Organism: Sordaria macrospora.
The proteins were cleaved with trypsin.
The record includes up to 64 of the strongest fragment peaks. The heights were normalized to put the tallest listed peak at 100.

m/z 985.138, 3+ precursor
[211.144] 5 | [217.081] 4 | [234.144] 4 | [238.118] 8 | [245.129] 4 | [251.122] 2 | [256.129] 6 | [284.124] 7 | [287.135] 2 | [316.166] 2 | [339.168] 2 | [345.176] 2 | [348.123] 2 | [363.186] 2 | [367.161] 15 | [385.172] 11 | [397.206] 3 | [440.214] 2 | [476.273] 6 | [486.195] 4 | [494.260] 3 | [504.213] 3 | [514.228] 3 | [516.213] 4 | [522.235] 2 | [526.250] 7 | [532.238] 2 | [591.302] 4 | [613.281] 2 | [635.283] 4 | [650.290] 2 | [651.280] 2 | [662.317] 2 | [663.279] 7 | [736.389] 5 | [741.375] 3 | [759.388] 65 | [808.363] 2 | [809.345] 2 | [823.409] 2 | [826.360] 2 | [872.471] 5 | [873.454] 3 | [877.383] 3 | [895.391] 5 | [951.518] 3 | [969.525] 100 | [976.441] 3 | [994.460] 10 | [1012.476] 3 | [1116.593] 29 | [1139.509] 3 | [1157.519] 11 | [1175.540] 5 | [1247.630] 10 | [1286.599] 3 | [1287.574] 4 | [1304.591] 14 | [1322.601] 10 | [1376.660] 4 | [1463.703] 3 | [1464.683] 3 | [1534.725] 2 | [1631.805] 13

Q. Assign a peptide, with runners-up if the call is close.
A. {"QSASFFGTSVYFPASEMFPLPADLESK": "99%"}

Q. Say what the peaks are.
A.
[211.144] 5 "internal PL" | [217.081] 4 "internal SE" | [234.144] 4 "y2" | [238.118] 8 "internal PAS-18" | [245.129] 4 "internal FP" | [251.122] 2 "unassigned" | [256.129] 6 "internal PAS" | [284.124] 7 "internal PAD" | [287.135] 2 "b3" | [316.166] 2 "internal FPA" | [339.168] 2 "unassigned" | [345.176] 2 "y3-18" | [348.123] 2 "internal SEM" | [363.186] 2 "y3" | [367.161] 15 "unassigned" | [385.172] 11 "internal PASE" | [397.206] 3 "internal LPAD" | [440.214] 2 "unassigned" | [476.273] 6 "y4" | [486.195] 4 "unassigned" | [494.260] 3 "internal PLPAD" | [504.213] 3 "b5-17" | [514.228] 3 "unassigned" | [516.213] 4 "internal PASEM" | [522.235] 2 "unassigned" | [526.250] 7 "internal PADLE" | [532.238] 2 "unassigned" | [591.302] 4 "y5" | [613.281] 2 "internal PADLES" | [635.283] 4 "unassigned" | [650.290] 2 "b6-18" | [651.280] 2 "b6-17" | [662.317] 2 "unassigned" | [663.279] 7 "internal PASEMF" | [736.389] 5 "unassigned" | [741.375] 3 "y7-18" | [759.388] 65 "y7" | [808.363] 2 "b8-18" | [809.345] 2 "b8-17" | [823.409] 2 "unassigned" | [826.360] 2 "b8" | [872.471] 5 "y8" | [873.454] 3 "unassigned" | [877.383] 3 "unassigned" | [895.391] 5 "b9-18" | [951.518] 3 "y9-18" | [969.525] 100 "y9" | [976.441] 3 "unassigned" | [994.460] 10 "b10-18" | [1012.476] 3 "b10" | [1116.593] 29 "y10" | [1139.509] 3 "unassigned" | [1157.519] 11 "b11-18" | [1175.540] 5 "b11" | [1247.630] 10 "y11" | [1286.599] 3 "unassigned" | [1287.574] 4 "unassigned" | [1304.591] 14 "b12-18" | [1322.601] 10 "b12" | [1376.660] 4 "y12" | [1463.703] 3 "y13" | [1464.683] 3 "unassigned" | [1534.725] 2 "y14" | [1631.805] 13 "y15"

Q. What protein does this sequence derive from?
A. CENP-V/GFA domain-containing protein (SMACR_01049, A0A8S8ZWY5), residues 40 to 66.